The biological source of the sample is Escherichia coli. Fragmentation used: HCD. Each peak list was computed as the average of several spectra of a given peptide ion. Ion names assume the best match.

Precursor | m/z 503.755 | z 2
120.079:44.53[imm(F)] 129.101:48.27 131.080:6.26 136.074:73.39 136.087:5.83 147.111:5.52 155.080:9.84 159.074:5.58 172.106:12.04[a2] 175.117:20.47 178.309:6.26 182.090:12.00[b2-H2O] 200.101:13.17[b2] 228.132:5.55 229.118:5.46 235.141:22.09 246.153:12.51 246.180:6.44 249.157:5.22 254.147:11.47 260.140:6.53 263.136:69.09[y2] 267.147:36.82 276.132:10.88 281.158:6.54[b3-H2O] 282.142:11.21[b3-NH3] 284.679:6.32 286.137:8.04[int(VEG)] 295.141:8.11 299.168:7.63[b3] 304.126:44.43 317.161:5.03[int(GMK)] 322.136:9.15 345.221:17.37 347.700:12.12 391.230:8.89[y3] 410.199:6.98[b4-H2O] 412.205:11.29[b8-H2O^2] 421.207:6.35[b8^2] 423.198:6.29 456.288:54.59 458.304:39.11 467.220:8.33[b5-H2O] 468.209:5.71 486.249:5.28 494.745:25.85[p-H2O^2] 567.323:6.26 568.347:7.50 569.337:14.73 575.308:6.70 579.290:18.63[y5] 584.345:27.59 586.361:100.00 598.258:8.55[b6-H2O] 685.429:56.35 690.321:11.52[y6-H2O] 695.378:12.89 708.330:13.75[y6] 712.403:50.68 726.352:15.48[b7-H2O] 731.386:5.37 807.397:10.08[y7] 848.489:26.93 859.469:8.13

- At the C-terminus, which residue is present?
  Residue: phenylalanine (F).

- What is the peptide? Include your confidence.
  QAVEGMKPF - 99%

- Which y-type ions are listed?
  y2, y3, y5, y6 and y7.

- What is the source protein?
  Aminomethyltransferase (gcvT, P27248), residues 166 to 174.